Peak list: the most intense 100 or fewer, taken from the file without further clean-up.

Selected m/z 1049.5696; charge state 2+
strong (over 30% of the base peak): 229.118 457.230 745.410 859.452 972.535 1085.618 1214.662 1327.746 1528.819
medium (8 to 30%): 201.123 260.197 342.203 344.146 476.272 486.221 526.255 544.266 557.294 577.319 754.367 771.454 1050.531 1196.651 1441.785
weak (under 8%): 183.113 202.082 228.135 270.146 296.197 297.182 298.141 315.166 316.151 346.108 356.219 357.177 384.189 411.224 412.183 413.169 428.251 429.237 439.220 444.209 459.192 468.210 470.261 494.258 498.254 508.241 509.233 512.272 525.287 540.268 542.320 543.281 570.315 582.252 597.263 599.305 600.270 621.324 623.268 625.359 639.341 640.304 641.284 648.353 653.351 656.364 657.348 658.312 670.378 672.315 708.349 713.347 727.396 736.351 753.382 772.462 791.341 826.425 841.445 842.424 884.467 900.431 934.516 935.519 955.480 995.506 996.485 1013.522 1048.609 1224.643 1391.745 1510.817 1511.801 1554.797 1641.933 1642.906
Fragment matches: 260.197 -> y2, 476.272 -> y4, 577.319 -> y5, 648.353 -> y6, 745.410 -> y7, 859.452 -> y8, 972.535 -> y9, 1085.618 -> y10, 1214.662 -> y11, 1327.746 -> y12, 1441.785 -> y13, 1528.819 -> y14, 229.118 -> b2, 342.203 -> b3, 457.230 -> b4, 570.315 -> b5, 657.348 -> b6, 884.467 -> b8, 1013.522 -> b9, 727.396 -> y7-H2O, 841.445 -> y8-H2O, 842.424 -> y8-NH3, 1196.651 -> y11-H2O, 1510.817 -> y14-H2O, 1511.801 -> y14-NH3, 439.220 -> b4-H2O, 639.341 -> b6-H2O, 753.382 -> b7-H2O, 754.367 -> b7-NH3, 995.506 -> b9-H2O, 996.485 -> b9-NH3, 201.123 -> a2, 429.237 -> a4, 542.320 -> a5, 202.082 -> int. SN, 228.135 -> int. NI, 270.146 -> int. PAT, 298.141 -> int. DIS-H2O, 315.166 -> int. ISN, 316.151 -> int. DIS, 344.146 -> int. DLD, 356.219 -> int. IEL, 357.177 -> int. NIE, 384.189 -> int. NPAT, 428.251 -> int. ISNI, 444.209 -> int. SNIE, 470.261 -> int. NIEL, 486.221 -> int. PATSE, 599.305 -> int. PATSEL
Best match: LDLDISNIELINPATSELK
Probability correct: 99%
Chemical formula: C92H156N22O33
Theoretical neutral mass: 2097.1205 Da
Precursor error: +2.0 ppm
Explained intensity: 78%
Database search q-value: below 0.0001
Protein match: Phosphate acetyltransferase (pta, P65862)
Residues: 60-78
Organism: Staphylococcus aureus
Observed mass: 2097.125 Da
Stretches of unproven order: L1-D2, S16-E17, L18-K19

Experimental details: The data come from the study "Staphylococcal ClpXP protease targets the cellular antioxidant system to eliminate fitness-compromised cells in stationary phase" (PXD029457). Derived from Staphylococcus aureus. Digest: trypsin. The spectra were recorded on Orbitrap Fusion Lumos.